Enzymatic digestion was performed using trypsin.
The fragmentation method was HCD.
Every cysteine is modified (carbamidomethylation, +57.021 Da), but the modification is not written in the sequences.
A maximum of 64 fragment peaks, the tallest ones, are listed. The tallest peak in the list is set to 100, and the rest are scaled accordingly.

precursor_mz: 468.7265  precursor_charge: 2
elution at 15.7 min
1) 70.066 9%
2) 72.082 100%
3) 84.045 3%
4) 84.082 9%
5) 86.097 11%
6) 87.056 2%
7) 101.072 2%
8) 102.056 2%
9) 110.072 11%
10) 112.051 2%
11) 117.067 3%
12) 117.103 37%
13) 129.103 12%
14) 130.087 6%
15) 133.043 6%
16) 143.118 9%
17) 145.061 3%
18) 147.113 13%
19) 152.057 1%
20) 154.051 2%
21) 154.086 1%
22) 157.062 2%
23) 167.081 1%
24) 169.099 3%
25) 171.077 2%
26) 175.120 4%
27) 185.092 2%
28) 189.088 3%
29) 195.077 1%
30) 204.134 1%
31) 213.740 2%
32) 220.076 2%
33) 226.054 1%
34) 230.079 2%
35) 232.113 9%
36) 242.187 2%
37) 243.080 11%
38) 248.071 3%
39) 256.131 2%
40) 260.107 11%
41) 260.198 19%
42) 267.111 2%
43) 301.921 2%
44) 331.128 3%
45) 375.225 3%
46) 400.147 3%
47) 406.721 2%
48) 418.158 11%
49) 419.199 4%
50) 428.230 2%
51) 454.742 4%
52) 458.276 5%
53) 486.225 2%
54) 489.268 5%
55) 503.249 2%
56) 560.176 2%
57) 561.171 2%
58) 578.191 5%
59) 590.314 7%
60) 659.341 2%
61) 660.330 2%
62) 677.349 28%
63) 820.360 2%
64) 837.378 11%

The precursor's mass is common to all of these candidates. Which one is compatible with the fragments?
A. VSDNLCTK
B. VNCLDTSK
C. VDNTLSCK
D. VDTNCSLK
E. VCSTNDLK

E
Matched b and y fragment ions: 3 for A, 3 for B, 3 for C, 4 for D and 8 for E.

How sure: secure, 99%
Assignments: 72.082 -> Imm-V | 84.082 -> Imm-K-17 | 86.097 -> Imm-L/I | 87.056 -> Imm-N | 129.103 -> y1-18 | 130.087 -> y1-17 | 133.043 -> Imm-C(cam) | 147.113 -> y1 | 171.077 -> internal ST-18 | 189.088 -> internal ST | 220.076 -> internal CS-28 | 230.079 -> internal ND | 232.113 -> a2 | 242.187 -> y2-18 | 248.071 -> internal CS | 260.107 -> b2 | 260.198 -> y2 | 331.128 -> internal TND | 375.225 -> y3 | 418.158 -> internal STND | 489.268 -> y4 | 590.314 -> y5 | 659.341 -> y6-18 | 677.349 -> y6 | 820.360 -> y7-17 | 837.378 -> y7